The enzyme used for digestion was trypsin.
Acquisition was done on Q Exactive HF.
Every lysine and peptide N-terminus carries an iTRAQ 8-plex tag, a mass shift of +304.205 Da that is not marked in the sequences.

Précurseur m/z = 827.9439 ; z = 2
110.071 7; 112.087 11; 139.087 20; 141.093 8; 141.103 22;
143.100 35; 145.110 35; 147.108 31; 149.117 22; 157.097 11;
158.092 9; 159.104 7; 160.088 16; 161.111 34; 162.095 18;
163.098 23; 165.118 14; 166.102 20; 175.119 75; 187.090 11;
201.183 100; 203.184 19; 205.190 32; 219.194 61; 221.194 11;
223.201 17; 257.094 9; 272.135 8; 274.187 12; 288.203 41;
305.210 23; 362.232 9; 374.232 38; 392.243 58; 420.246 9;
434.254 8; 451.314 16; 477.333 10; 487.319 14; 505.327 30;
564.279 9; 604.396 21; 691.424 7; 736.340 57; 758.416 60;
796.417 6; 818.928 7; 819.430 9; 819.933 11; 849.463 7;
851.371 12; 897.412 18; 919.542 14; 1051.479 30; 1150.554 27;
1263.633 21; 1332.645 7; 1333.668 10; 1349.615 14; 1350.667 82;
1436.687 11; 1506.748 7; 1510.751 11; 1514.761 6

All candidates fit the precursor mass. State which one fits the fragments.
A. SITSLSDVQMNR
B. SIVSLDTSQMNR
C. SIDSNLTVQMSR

B.

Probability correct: 99%
Peak annotations: {"y1": 175.12, "b1": 392.24, "y6": 736.34, "b2": 505.33, "y9": 1051.48, "y10": 1150.55, "cleaved tag": 305.21, "b3": 604.40, "y11": 1263.63, "b2-H2O": 487.32, "b6": 919.54, "y7": 851.37, "precursor-NH3++ M+1": 819.93, "immonium R-NH3": 112.09, "a2": 477.33, "precursor-NH3++": 819.43, "y1-NH3": 158.09, "y2-NH3": 272.14, "precursor-H2O++": 818.93, "b4": 691.42}